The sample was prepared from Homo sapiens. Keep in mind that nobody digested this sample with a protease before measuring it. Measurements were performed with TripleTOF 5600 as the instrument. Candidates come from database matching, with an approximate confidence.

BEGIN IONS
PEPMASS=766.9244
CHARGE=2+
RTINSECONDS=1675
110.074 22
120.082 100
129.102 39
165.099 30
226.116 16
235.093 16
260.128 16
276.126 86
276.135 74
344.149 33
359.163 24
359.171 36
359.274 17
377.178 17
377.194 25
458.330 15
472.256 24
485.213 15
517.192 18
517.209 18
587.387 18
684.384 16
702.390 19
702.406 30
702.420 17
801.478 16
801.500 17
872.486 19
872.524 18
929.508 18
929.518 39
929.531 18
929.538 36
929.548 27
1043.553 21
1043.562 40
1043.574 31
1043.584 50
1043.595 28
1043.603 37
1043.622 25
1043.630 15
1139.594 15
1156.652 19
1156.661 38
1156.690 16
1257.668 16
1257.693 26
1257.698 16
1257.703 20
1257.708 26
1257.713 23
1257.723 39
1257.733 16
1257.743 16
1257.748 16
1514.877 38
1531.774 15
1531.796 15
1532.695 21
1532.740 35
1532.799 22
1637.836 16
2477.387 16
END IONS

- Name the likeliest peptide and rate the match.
  FQTLNGAVDEVVLK (firm, 99%)

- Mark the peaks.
  359.274 -> y3; 458.330 -> y4; 587.387 -> y5; 702.406 -> y6; 801.478 -> y7; 872.524 -> y8; 929.531 -> y9; 1043.574 -> y10; 1156.661 -> y11; 1257.703 -> y12; 276.135 -> b2; 377.178 -> b3; 129.102 -> y1-H2O; 684.384 -> y6-H2O; 359.171 -> b3-H2O; 472.256 -> b4-H2O; 344.149 -> internal-VDE; 120.082 -> immonium F